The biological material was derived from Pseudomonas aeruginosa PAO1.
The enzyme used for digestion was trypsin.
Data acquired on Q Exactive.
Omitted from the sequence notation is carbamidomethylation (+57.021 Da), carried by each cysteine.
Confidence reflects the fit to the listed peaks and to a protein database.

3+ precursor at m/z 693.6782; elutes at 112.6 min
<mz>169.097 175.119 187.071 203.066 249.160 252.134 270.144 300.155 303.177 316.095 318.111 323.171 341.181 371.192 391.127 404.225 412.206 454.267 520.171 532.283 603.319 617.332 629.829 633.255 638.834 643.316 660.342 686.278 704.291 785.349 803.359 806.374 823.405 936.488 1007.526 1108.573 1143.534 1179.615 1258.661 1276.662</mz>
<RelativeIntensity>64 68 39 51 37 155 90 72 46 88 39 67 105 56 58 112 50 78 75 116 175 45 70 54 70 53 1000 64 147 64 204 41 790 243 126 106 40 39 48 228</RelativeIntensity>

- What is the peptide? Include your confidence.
  DSMGELAVPATALYGAQTQR (0.99)

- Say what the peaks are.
  169.097 internal PA | 175.119 y1 | 187.071 internal GE | 203.066 b2 | 252.134 internal PAT-H2O | 270.144 internal PAT | 300.155 internal GEL | 303.177 y2 | 316.095 b3-H2O | 318.111 internal MGE | 341.181 internal PATA | 371.192 internal GELA | 391.127 b4 | 404.225 y3 | 412.206 y7++ | 454.267 internal PATAL | 520.171 b5 | 532.283 y4 | 603.319 y5 | 617.332 internal PATALY | 629.829 y12-H2O++ | 633.255 b6 | 638.834 y12++ | 643.316 y6-NH3 | 660.342 y6 | 686.278 b7-H2O | 704.291 b7 | 785.349 b8-H2O | 803.359 b8 | 806.374 y7-NH3 | 823.405 y7 | 936.488 y8 | 1007.526 y9 | 1108.573 y10 | 1143.534 b12 | 1179.615 y11 | 1258.661 y12-H2O | 1276.662 y12

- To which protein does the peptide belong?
  Fumarate hydratase class II 2 (fumC2, Q51404), residues 9 to 28.

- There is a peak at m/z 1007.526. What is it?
  The m/z 1007.526 peak is y9, meaning the last 9 residues (ALYGAQTQR), charge 1+.